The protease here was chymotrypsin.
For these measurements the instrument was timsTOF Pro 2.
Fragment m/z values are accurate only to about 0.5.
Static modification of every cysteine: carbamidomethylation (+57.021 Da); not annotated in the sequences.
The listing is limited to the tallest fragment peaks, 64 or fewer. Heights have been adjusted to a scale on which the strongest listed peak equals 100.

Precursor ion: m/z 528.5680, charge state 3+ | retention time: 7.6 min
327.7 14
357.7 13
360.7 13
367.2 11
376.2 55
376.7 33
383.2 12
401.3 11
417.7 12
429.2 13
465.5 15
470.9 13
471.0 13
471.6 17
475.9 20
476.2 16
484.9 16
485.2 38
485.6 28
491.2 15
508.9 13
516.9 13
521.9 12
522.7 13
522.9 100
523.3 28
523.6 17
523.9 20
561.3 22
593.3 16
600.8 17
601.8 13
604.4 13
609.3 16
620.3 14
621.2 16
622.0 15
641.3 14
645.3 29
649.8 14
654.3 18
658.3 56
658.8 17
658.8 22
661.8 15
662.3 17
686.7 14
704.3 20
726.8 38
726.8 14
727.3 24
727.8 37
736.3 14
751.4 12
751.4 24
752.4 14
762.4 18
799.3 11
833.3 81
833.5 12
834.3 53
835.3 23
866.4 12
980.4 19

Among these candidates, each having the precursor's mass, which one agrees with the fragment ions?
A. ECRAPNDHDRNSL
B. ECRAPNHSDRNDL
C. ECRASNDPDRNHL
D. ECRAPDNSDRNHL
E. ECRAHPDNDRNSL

C fits best. b and y ions matched in the spectrum: 7 for A, 7 for B, 16 for C, 11 for D and 12 for E.

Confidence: 0.99
Fragment ions: y8³⁺ or y5²⁺ (327.7); y6²⁺ (376.2); y3 (383.2); b3-NH3 (429.2); b12³⁺ (485.2); b9²⁺ (523.3); b5 (604.4); y5 (654.3); b11²⁺ (658.3); b12²⁺ (726.8); y6 (751.4); y6 iso1 (752.4); b7 (833.3); y7 (866.4); y8 (980.4)